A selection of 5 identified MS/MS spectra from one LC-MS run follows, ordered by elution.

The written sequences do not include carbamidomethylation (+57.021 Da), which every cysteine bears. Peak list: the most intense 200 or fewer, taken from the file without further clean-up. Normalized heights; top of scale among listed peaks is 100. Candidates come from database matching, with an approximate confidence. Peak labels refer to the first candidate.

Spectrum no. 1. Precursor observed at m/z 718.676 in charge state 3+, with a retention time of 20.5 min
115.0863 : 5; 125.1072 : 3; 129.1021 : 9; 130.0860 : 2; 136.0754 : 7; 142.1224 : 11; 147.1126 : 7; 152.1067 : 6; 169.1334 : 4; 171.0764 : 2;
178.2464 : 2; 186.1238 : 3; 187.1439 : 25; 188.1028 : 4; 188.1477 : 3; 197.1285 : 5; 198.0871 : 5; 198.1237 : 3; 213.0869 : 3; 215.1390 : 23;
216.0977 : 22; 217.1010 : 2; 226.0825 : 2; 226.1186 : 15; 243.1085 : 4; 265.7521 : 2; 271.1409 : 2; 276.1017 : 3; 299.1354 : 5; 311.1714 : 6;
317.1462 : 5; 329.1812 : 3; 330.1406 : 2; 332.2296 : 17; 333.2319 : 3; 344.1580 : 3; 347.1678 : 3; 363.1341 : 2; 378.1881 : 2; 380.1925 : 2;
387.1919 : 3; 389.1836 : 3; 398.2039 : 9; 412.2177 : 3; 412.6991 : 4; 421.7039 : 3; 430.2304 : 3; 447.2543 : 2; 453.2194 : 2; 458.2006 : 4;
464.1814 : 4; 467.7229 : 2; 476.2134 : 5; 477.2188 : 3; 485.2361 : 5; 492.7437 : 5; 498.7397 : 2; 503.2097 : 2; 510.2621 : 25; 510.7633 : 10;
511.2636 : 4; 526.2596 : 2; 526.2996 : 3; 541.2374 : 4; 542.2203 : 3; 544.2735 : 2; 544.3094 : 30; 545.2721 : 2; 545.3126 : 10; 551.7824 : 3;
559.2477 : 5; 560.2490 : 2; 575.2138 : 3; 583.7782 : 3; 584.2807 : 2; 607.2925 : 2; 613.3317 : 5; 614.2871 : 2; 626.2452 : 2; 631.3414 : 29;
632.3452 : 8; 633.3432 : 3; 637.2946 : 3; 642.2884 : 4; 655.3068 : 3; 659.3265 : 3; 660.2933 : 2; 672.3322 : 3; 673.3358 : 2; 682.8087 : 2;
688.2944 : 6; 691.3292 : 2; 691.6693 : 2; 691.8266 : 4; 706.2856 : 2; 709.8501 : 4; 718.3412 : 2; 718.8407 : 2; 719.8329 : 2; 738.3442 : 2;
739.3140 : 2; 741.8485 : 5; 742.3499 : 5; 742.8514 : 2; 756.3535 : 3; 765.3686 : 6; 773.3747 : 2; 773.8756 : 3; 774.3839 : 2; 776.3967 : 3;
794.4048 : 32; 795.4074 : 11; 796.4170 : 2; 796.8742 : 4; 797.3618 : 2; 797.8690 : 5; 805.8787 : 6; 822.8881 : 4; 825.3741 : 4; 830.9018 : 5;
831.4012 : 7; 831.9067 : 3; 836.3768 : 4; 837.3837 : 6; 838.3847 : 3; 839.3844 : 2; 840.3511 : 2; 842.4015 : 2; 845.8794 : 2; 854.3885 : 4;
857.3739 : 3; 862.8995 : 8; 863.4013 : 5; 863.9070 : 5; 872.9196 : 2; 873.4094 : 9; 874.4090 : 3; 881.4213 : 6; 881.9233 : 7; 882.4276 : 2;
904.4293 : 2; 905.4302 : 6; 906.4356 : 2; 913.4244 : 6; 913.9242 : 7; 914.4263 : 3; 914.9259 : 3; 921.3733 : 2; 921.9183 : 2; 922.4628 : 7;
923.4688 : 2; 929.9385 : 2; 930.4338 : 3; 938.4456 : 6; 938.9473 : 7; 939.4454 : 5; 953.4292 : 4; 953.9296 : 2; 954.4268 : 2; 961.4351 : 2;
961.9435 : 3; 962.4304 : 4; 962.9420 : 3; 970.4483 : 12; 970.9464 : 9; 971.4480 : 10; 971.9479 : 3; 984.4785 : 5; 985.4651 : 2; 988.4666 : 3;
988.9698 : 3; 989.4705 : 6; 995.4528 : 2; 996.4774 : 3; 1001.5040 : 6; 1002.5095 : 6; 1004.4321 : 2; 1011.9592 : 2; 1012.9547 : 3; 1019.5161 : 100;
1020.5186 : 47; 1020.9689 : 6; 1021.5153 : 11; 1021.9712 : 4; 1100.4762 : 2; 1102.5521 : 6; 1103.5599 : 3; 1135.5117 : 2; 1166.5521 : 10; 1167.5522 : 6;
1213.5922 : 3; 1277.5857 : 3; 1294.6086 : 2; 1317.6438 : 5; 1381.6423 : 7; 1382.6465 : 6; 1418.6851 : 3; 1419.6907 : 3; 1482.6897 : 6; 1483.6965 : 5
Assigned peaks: y1+ +K (147.1126), y3+ +GK (332.2296), y4+ +D (447.2543), y5+ +P (544.3094), y6+ +S (631.3414), y7+ +Y (794.4048), y8+ +Q (922.4628), y9+ +P (1019.5161), y9++ (510.2621), y10+ +M(ox) (1166.5521), y10++ (583.7782), y11+ +Q (1294.6086), y12+ +S (1381.6423), y12++ (691.3292), y13+ +T (1482.6897), y13++ (741.8485), y14++ +Q (805.8787), y15++ +N (862.8995), y16++ +T (913.4244), y17++ +N (970.4483), y18++ +T (1020.9689), b2+ +LT (215.1390), b3+ +N (329.1812), b4+ +T (430.2304), b5+ +N (544.2735), b6+ +Q (672.3322), b7+ +T (773.3747), b9+ +SQ (988.4666), b10+ +M(ox) (1135.5117), y1-H2O+ (129.1021), y1-NH3+ (130.0860), y5-H2O+ (526.2996), y6-H2O+ (613.3317), y7-H2O+ (776.3967), y8-NH3+ (905.4302), y8-NH3++ (453.2194), y9-H2O+ (1001.5040), y10-CH4SO+ (1102.5521), y10-CH4SO++ (551.7824), y11-NH3+ (1277.5857), y12-CH4SO+ (1317.6438), y12-CH4SO++ (659.3265), y12-NH3++ (682.8087), y13-CH4SO+ (1418.6851), y13-CH4SO++ (709.8501), y14-CH4SO++ (773.8756), y14-H2O++ (796.8742), y14-NH3++ (797.3618), y15-CH4SO++ (830.9018), y15-NH3++ (854.3885), y16-CH4SO++ (881.4213), y17-CH4SO++ (938.4456), y17-H2O++ (961.4351), y18-CH4SO++ (988.9698), y18-H2O++ (1011.9592), b2-H2O+ (197.1285), b3-H2O+ (311.1714), b4-H2O+ (412.2177), b5-H2O+ (526.2596), b6-NH3+ (655.3068), b7-NH3+ (756.3535), b8-H2O+ (842.4015), b18-H2O++ (995.4528), a2+ (187.1439), internal GK (186.1238), internal TN-CO (188.1028), internal TN-H2O (198.0871), internal PQ-CO (198.1237), internal PD (213.0869), internal TN (216.0977), internal PQ (226.1186), internal NQ (243.1085), internal QM(ox) (276.1017), internal TNT-H2O (299.1354), internal TNT (317.1462), internal NTN (330.1406), internal TNQ (344.1580), internal SQM(ox) (363.1341), internal PQY (389.1836), internal PDGK (398.2039), internal NTNQ (458.2006), internal TSQM(ox) (464.1814), internal PQYS (476.2134), internal PQYSPD (688.2944), imm Y (136.0754), a2+ M+1 (188.1477), internal TN M+1 (217.1010), y3+ M+1 (333.2319), internal PQYS M+1 (477.2188), y9++ M+1 (510.7633), y9++ M+2 (511.2636), y5+ M+1 (545.3126), y10++ M+1 (584.2807), y6+ M+1 (632.3452), y6+ M+2 (633.3432), b6+ M+1 (673.3358), y13++ M+1 (742.3499), y13++ M+2 (742.8514), y14-CH4SO++ M+1 (774.3839), y7+ M+1 (795.4074), y7+ M+2 (796.4170), y14-NH3++ M+1 (797.8690), y15-CH4SO++ M+1 (831.4012), y15-CH4SO++ M+2 (831.9067), y15++ M+1 (863.4013), y15++ M+2 (863.9070), y16-CH4SO++ M+1 (881.9233), y16-CH4SO++ M+2 (882.4276), y8-NH3+ M+1 (906.4356), y16++ M+1 (913.9242), y16++ M+2 (914.4263), y16++ M+3 (914.9259), y8+ M+1 (923.4688), y17-CH4SO++ M+1 (938.9473), y17-CH4SO++ M+2 (939.4454), y17-H2O++ M+1 (961.9435), y17++ M+1 (970.9464), y17++ M+2 (971.4480), y17++ M+3 (971.9479), y18-CH4SO++ M+1 (989.4705), y9-H2O+ M+1 (1002.5095), y9+ M+1 (1020.5186), y9+ M+2 (1021.5153), y10-CH4SO+ M+1 (1103.5599), y10+ M+1 (1167.5522), y12+ M+1 (1382.6465), y13-CH4SO+ M+1 (1419.6907), y13+ M+1 (1483.6965)
Proposed peptide: LTNTNQTSQM(ox)PQYSPDGKK
Confidence: near certain
Backbone bonds with an ion: 17 of 18

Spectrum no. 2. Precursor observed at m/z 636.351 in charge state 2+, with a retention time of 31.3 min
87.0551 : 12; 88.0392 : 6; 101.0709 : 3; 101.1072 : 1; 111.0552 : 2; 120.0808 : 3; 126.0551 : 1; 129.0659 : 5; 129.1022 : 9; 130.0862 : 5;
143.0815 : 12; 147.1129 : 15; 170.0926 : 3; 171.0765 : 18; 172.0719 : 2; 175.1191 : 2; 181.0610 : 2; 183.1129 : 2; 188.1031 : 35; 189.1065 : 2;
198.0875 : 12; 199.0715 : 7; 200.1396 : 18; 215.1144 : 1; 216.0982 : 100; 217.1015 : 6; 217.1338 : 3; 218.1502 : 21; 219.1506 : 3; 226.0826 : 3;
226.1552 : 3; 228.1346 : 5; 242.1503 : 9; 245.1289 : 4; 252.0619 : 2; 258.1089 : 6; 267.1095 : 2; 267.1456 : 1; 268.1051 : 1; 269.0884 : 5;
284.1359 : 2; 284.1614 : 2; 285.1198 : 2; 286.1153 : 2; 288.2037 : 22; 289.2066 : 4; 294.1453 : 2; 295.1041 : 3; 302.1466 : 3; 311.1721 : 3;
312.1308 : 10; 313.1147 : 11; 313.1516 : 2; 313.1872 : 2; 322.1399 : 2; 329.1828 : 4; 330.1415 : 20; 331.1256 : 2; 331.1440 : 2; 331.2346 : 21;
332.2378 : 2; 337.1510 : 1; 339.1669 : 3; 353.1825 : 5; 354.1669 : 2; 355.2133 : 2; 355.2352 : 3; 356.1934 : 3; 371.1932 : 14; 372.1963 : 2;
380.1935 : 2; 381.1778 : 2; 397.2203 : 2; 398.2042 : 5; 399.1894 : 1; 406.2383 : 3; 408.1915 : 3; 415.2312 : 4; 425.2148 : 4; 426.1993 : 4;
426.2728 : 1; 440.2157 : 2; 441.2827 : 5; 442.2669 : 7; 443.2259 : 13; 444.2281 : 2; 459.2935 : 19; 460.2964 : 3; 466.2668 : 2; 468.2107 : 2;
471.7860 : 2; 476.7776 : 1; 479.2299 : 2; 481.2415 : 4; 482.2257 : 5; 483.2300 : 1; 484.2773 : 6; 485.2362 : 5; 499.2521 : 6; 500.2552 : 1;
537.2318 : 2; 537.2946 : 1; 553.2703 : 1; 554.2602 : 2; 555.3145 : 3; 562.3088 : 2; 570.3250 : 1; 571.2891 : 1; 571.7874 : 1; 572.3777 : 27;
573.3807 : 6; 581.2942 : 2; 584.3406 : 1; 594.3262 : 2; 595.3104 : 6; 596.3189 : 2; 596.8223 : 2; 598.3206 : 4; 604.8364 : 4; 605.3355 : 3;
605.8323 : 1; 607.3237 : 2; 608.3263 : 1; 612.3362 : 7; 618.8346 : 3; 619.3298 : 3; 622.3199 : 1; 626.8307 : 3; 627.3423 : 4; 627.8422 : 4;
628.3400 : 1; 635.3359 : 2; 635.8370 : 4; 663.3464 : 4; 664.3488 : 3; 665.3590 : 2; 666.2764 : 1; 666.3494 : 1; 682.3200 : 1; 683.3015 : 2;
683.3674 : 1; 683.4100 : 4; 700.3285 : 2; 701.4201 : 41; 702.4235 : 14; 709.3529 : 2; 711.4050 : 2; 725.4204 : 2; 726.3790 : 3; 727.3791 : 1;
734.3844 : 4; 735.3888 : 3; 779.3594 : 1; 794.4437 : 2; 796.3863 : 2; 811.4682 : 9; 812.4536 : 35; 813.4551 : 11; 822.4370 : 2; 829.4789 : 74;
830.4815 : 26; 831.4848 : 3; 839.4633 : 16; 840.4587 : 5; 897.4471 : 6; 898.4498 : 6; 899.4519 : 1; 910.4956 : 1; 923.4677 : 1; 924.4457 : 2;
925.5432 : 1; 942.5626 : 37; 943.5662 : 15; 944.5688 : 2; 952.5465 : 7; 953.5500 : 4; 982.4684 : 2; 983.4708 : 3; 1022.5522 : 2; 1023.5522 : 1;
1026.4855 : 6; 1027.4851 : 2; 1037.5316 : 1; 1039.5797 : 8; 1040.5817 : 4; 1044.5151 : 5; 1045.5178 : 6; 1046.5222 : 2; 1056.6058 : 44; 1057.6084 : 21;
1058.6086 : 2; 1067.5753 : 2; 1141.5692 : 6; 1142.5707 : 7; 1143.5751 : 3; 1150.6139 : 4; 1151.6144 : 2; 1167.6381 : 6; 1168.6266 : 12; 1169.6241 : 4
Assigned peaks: y1+ +K (147.1129), y2+ +A (218.1502), y3+ +L (331.2346), y4+ +Q (459.2935), y5+ +L (572.3777), y6+ +E (701.4201), y7+ +Q (829.4789), y8+ +I (942.5626), y8++ (471.7860), y9+ +N (1056.6058), b2+ +NT (216.0982), b3+ +N (330.1415), b4+ +I (443.2259), b5+ +Q (571.2891), b6+ +E (700.3285), y1-H2O+ (129.1022), y1-NH3+ (130.0862), y2-H2O+ (200.1396), y4-H2O+ (441.2827), y4-NH3+ (442.2669), y6-H2O+ (683.4100), y7-H2O+ (811.4682), y7-NH3+ (812.4536), y7-H2O++ (406.2383), y8-NH3+ (925.5432), y9-NH3+ (1039.5797), y10-H2O++ (570.3250), b2-H2O+ (198.0875), b2-NH3+ (199.0715), b3-H2O+ (312.1308), b3-NH3+ (313.1147), b4-H2O+ (425.2148), b4-NH3+ (426.1993), b5-H2O+ (553.2703), b5-NH3+ (554.2602), b6-H2O+ (682.3200), b6-NH3+ (683.3015), b7-NH3+ (796.3863), b8-H2O+ (923.4677), b8-NH3+ (924.4457), b9-NH3+ (1037.5316), a1+ (87.0551), a2+ (188.1031), a3+ (302.1466), a4+ (415.2312), parent-H2O++ (627.3423), internal NI (228.1346), internal IQ (242.1503), internal QE (258.1089), internal TNI-H2O (311.1721), internal QLA (313.1872), internal TNI (329.1828), internal IQE-H2O (353.1825), internal LQL (355.2352), internal NIQ (356.1934), internal IQE (371.1932), internal LQLA (426.2728), internal IQEL (484.2773), internal NIQE (485.2362), internal QELQ (499.2521), imm Q (101.0709), imm K (101.1072), a2+ M+1 (189.1065), b2+ M+1 (217.1015), b3+ M+1 (331.1440), y3+ M+1 (332.2378), internal IQE M+1 (372.1963), b4+ M+1 (444.2281), y4+ M+1 (460.2964), internal QELQ M+1 (500.2552), y5+ M+1 (573.3807), parent-H2O++ M+1 (627.8422), parent-H2O++ M+2 (628.3400), y6+ M+1 (702.4235), y7-NH3+ M+1 (813.4551), y7+ M+1 (830.4815), y7+ M+2 (831.4848), y8+ M+1 (943.5662), y8+ M+2 (944.5688), y9-NH3+ M+1 (1040.5817), y9+ M+1 (1057.6084), y9+ M+2 (1058.6086)
Proposed peptide: NTNIQELQLAK
Confidence: near certain
Backbone bonds with an ion: 9 of 10
Probably mixed in: KPFYAPYDIR [z=2] - y1+ (175.1191), b2+ (226.1552), y2+ (288.2037), b5+ (607.3237), y5+ (663.3464), y6+ (734.3844), y7+ (897.4471), b8+ (982.4684), y8+ (1044.5151), y9+ (1141.5692)

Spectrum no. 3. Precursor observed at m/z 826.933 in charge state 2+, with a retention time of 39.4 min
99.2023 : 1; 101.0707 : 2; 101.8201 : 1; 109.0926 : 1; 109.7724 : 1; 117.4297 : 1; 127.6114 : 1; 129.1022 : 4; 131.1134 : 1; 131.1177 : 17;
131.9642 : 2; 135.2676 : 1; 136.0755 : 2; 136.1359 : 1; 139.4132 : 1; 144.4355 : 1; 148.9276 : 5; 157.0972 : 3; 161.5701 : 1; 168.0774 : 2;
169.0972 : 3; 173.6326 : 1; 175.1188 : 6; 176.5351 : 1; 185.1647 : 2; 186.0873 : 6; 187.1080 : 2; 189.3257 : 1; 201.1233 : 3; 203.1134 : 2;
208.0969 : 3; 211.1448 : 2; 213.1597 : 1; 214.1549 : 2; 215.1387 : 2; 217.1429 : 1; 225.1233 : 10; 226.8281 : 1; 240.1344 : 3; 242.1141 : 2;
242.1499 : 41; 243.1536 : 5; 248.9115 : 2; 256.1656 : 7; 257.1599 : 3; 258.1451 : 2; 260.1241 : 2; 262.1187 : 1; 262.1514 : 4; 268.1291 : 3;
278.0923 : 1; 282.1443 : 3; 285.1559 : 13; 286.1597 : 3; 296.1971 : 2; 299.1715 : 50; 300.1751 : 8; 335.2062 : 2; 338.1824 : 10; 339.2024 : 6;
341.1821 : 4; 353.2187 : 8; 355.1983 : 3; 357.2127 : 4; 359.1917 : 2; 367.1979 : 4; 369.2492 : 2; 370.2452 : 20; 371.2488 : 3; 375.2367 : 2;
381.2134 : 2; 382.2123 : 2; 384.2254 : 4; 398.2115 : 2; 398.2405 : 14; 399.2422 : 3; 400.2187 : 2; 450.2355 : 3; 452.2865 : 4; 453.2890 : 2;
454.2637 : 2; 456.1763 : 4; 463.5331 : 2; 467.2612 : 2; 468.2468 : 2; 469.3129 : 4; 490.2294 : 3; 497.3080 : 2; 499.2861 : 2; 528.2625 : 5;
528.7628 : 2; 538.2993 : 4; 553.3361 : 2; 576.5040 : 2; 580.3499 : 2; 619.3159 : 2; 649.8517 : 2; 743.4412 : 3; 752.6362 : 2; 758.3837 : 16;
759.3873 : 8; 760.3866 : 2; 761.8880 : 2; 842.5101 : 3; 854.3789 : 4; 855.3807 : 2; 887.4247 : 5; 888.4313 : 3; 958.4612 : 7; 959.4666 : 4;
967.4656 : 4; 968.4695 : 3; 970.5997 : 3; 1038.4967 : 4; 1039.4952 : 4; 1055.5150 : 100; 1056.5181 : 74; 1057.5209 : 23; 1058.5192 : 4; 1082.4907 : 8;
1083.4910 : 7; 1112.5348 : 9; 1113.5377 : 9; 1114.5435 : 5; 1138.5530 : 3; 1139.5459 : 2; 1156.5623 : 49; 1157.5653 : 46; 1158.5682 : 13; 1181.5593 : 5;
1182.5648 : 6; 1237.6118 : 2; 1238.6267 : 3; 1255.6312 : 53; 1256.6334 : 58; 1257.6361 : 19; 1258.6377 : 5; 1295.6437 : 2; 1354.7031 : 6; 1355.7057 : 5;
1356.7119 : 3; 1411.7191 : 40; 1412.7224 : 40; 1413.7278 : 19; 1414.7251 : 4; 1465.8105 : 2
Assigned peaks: y1+ +R (175.1188), y2+ +S (262.1514), y3+ +L (375.2367), y4+ +Y (538.2993), y6+ +GY (758.3837), y7+ +E (887.4247), y8+ +A (958.4612), y9+ +P (1055.5150), y9++ (528.2625), y10+ +T (1156.5623), y11+ +V (1255.6312), y12+ +V (1354.7031), y13+ +G (1411.7191), b2+ +LQ (242.1499), b3+ +G (299.1715), b4+ +V (398.2405), b5+ +V (497.3080), y9-NH3+ (1038.4967), y10-H2O+ (1138.5530), y11-H2O+ (1237.6118), y11-H2O++ (619.3159), y14-NH3++ (761.8880), b2-NH3+ (225.1233), b3-NH3+ (282.1443), b4-NH3+ (381.2134), b6-H2O+ (580.3499), a2+ (214.1549), a4+ (370.2452), a5+ (469.3129), internal GV-CO (129.1022), internal GV (157.0972), internal PA (169.0972), internal QG (186.0873), internal VT (201.1233), internal GVV (256.1656), internal QGV (285.1559), internal GVVT (357.2127), internal QGVV (384.2254), imm Q (101.0707), imm Y (136.0755), b2+ M+1 (243.1536), internal QGV M+1 (286.1597), b3+ M+1 (300.1751), a4+ M+1 (371.2488), b4+ M+1 (399.2422), y9++ M+1 (528.7628), y6+ M+1 (759.3873), y6+ M+2 (760.3866), y7+ M+1 (888.4313), y8+ M+1 (959.4666), y9-NH3+ M+1 (1039.4952), y9+ M+1 (1056.5181), y9+ M+2 (1057.5209), y9+ M+3 (1058.5192), y10+ M+1 (1157.5653), y10+ M+2 (1158.5682), y11+ M+1 (1256.6334), y11+ M+2 (1257.6361), y11+ M+3 (1258.6377), y12+ M+1 (1355.7057), y12+ M+2 (1356.7119), y13+ M+1 (1412.7224), y13+ M+2 (1413.7278), y13+ M+3 (1414.7251)
Proposed peptide: LQGVVTPAEGYYLSR
Confidence: near certain
Backbone bonds with an ion: 12 of 14
Probably mixed in: VSATLVDLTHYDYR [z=2] - b2+ (187.1080), b3+ (258.1451), y2+ (338.1824), b4+ (359.1917), y6+ (854.3789), y7+ (967.4656), y8+ (1082.4907), y9+ (1181.5593)

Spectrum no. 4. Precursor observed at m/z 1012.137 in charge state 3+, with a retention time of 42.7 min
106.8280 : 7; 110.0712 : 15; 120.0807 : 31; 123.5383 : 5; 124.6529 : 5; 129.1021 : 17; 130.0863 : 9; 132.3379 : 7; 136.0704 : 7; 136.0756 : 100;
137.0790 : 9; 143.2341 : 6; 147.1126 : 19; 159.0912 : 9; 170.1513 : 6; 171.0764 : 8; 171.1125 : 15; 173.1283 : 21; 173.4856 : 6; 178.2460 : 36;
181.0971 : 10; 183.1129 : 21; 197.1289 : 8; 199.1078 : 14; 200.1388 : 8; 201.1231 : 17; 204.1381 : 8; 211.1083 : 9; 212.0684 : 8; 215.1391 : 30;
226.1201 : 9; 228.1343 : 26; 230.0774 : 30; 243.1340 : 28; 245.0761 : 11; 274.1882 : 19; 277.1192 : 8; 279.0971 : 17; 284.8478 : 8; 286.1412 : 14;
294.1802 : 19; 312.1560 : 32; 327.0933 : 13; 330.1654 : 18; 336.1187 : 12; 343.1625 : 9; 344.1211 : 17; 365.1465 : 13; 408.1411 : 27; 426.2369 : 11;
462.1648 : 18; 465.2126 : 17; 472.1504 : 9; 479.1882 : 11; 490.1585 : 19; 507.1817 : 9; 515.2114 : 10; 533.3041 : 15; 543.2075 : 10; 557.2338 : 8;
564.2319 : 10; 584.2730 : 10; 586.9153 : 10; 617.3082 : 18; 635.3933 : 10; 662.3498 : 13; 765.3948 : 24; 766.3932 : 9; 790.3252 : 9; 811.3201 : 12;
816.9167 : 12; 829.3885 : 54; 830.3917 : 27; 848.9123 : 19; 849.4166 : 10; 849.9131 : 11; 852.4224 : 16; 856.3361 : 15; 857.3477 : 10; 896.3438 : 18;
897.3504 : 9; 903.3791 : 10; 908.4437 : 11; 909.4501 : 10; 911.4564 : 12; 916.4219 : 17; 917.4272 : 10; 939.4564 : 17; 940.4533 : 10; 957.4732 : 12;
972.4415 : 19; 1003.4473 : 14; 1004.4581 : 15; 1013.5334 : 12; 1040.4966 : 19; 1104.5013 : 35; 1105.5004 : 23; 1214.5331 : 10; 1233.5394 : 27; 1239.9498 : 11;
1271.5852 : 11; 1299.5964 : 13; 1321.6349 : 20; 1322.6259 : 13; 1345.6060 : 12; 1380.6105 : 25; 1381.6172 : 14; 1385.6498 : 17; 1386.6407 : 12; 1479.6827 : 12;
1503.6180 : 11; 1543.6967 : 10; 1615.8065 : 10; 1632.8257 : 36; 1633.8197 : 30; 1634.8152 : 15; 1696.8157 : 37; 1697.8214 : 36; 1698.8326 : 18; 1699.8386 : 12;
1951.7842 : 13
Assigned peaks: y1+ +K (147.1126), y5+ (533.3041), y6+ +E (662.3498), y8+ +M(ox)Y (972.4415), y11+ +ADI (1271.5852), y12+ +N (1385.6498), y15+ +PTL (1696.8157), y15++ (848.9123), b2+ +LE (243.1340), b3+ +S (330.1654), y1-H2O+ (129.1021), y1-NH3+ (130.0863), y8-CH4SO+ (908.4437), y12-CH4SO+ (1321.6349), y15-CH4SO+ (1632.8257), y15-CH4SO++ (816.9167), y18-NH3++ (1004.4581), b3-H2O+ (312.1560), a2+ (215.1391), internal PTLN (426.2369), imm F (120.0807), imm Y (136.0756), imm Y M+1 (137.0790), y15++ M+1 (849.4166), y15++ M+2 (849.9131), y8-CH4SO+ M+1 (909.4501), y15-CH4SO+ M+1 (1633.8197), y15-CH4SO+ M+2 (1634.8152), y15+ M+1 (1697.8214), y15+ M+2 (1698.8326), y15+ M+3 (1699.8386)
Proposed peptide: LESLSFM(ox)GEDNVPTLNADIM(ox)YESGNKK
Confidence: very likely
Backbone bonds with an ion: 9 of 26

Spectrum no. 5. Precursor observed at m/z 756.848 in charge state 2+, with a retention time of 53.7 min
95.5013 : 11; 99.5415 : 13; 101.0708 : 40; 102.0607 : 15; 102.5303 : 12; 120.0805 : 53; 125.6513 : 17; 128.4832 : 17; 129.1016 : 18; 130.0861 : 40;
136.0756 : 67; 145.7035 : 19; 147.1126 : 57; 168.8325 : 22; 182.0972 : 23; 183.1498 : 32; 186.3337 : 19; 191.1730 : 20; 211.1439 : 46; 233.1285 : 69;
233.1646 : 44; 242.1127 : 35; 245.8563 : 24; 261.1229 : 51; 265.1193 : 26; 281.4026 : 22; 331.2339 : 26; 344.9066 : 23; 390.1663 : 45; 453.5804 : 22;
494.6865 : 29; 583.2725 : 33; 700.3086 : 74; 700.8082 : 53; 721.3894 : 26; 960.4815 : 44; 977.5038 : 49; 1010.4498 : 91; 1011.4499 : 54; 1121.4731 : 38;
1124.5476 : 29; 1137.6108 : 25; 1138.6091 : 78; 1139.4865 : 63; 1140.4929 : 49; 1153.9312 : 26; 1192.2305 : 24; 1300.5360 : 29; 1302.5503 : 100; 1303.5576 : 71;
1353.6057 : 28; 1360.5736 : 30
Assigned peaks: y1+ +K (147.1126), y5+ (583.2725), y8+ +YTY (1010.4498), y9+ +E (1139.4865), y10+ +Y (1302.5503), y11++ +P (700.3086), b2+ +LP (211.1439), y1-H2O+ (129.1016), y1-NH3+ (130.0861), y9-H2O+ (1121.4731), a2+ (183.1498), internal PYE (390.1663), imm Y (136.0756), y11++ M+1 (700.8082), y8+ M+1 (1011.4499), y9+ M+1 (1140.4929), y10+ M+1 (1303.5576)
Proposed peptide: LPYEYTYADSYK
Confidence: near certain
Backbone bonds with an ion: 6 of 11

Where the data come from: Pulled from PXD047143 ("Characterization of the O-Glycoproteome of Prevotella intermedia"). The sample was prepared from Prevotella intermedia ATCC 25611 = DSM 20706. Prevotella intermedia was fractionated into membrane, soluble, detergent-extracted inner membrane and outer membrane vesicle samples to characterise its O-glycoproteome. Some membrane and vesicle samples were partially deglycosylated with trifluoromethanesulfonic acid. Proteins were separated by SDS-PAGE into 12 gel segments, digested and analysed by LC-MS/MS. The proteins had been digested by trypsin. For these measurements the instrument was Orbitrap Fusion Lumos.